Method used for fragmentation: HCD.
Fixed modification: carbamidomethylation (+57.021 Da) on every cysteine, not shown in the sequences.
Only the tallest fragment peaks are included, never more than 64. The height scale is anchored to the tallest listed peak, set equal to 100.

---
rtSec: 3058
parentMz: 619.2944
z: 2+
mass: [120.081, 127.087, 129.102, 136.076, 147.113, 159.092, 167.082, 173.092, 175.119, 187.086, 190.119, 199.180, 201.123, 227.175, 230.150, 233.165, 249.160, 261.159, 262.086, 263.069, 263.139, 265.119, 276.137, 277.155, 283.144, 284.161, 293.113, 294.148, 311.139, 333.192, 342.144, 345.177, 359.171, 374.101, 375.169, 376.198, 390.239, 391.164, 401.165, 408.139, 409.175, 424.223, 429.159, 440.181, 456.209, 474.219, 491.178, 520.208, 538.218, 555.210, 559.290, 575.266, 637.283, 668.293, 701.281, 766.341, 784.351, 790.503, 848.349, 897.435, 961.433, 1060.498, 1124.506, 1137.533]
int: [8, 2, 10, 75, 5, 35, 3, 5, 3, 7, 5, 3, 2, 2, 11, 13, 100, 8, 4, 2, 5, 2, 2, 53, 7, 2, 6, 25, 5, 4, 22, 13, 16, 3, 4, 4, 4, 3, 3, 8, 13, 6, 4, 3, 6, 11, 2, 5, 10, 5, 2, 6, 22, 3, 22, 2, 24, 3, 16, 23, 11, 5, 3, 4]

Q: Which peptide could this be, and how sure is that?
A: LYLFYEDM(+15.99)K 99%

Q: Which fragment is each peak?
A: imm(F) at 120.08 | y1-H2O at 129.10 | imm(Y) at 136.08 | y1 at 147.11 | y2-CH4SO at 230.15 | internal LF-CO at 233.17 | a2 at 249.16 | internal LF at 261.16 | internal DM(+15.99) at 263.07 | internal YE-CO at 265.12 | y2-H2O at 276.14 | b2 at 277.16 | internal FY-CO at 283.14 | internal YE at 293.11 | y2 at 294.15 | internal FY at 311.14 | y3-CH4SO at 345.18 | b3 at 390.24 | y3-H2O at 391.16 | internal YED at 408.14 | y3 at 409.18 | internal YLF at 424.22 | internal FYE at 440.18 | y4-CH4SO at 474.22 | y4-H2O at 520.21 | y4 at 538.22 | internal FYED at 555.21 | y5-CH4SO at 637.28 | y5 at 701.28 | y6-CH4SO at 784.35 | y6 at 848.35 | y7-CH4SO at 897.44 | y7 at 961.43 | y8-CH4SO at 1060.50 | y8 at 1124.51